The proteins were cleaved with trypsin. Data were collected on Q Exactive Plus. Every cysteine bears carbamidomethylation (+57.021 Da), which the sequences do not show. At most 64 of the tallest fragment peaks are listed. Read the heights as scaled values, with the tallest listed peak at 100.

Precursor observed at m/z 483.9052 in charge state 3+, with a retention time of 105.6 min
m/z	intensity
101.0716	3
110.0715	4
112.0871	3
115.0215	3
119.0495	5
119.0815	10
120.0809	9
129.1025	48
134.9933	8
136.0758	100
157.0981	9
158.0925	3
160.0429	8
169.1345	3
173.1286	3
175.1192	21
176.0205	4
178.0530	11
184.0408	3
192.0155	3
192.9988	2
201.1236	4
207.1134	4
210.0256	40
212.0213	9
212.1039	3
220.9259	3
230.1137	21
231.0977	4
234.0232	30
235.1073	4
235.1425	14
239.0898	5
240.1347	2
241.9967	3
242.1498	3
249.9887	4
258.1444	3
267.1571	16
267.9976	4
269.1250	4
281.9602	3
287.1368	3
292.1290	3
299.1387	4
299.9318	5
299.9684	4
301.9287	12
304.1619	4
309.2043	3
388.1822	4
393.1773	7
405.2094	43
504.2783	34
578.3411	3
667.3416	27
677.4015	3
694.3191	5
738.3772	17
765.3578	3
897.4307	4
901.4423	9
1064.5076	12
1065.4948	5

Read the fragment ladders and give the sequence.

The precursor ion (m/z 483.9052, charge 3+) has a neutral mass of 1448.694 Da.

y ions, from the C-terminus, starting at water plus a proton (19.018):
y1 175.1192: +156.1014 = R
y2 304.1619: +129.0427 = E
y3 405.2094: +101.0475 = T
y4 504.2783: +99.0689 = V
y5 667.3416: +163.0633 = Y
y6 738.3772: +71.0356 = A
y7 901.4423: +163.0651 = Y
y8 1064.5076: +163.0653 = Y
MH+ exceeds the last y ion by 385.19, corresponding to a gap, not read here

Reading the b ions from the N-terminus, with a proton (1.007) as the start:
b? 157.0981: +156.0908 = a gap, perhaps R, or G + V
b? 258.1444: +101.0463 = T

The complement of y 1064.5076 lies 128.06 from b 258.1444: Q

Result: (156.0908 Da)TQYYAYVTER, incomplete where a mass is shown.

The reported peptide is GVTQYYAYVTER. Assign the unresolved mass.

156.0908 Da is GV, whose residues add up to 156.090.
The peptide's calculated mass is 1448.694 Da.

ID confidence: almost certain, 99%
Fragment ions:
imm. Q	101.0716
imm. R-NH3	112.0871
a2	129.1025
imm. Y	136.0758
b2	157.0981
y1-NH3	158.0925
int(VT-CO)	173.1286
y1	175.1192
int(VT)	201.1236
int(YA-CO)	207.1134
int(TQ-H2O)	212.1039
int(TQ)	230.1137
int(TE)	231.0977
int(YA)	235.1073
b3-H2O	240.1347
b3	258.1444
y2-NH3	287.1368
int(QY)	292.1290
y2	304.1619
y3-NH3	388.1822
int(TQY)	393.1773
y3	405.2094
y4	504.2783
y5	667.3416
b6-H2O	694.3191
y6	738.3772
b7-H2O	765.3578
y7	901.4423
y8	1064.5076